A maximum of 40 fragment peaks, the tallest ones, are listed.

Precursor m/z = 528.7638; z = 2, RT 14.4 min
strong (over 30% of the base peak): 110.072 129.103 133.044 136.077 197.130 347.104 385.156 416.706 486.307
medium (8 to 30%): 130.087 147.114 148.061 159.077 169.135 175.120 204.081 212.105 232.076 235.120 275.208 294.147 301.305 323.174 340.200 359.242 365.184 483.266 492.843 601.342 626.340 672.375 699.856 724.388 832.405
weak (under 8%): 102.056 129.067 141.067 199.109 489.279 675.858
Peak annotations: 147.114 (y1+ +K); 275.208 (y2+ +K); 486.307 (y4+ +PN); 601.342 (y5+ +D); 672.375 (y6+ +A); 832.405 (y7+ +C[Carbamidomethyl]); 416.706 (y7++); 385.156 (b3+ +[Gln->pyro-Glu]-QIC[Carbamidomethyl]); 129.103 (y1-H2O+); 130.087 (y1-NH3+); 197.130 (a2+); 204.081 (int. C[Carbamidomethyl]A-CO); 212.105 (int. PN); 232.076 (int. C[Carbamidomethyl]A); 340.200 (int. PNK); 347.104 (int. C[Carbamidomethyl]AD); 133.044 (imm. C(cam))
Peptide: [Gln->pyro-Glu]-QIC[Carbamidomethyl]ADPNKK 0.99
Modifications: cyclisation to pyroglutamate on the N-terminus and carbamidomethylation on C3
Error: +5.7 ppm
Intensity explained: 64%
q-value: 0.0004
Source protein: C-C motif chemokine 18 (CCL18, P55774)
Protein's organism: Homo sapiens
Observed mass: 1055.513 Da
Order not shown by the fragments: Q1-I2, P6-N7

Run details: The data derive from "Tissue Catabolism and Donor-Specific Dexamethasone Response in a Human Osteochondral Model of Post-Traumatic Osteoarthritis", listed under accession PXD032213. This sample is of Homo sapiens origin. Protease: trypsin. Instrument and fragmentation method: Q Exactive HF-X, HCD.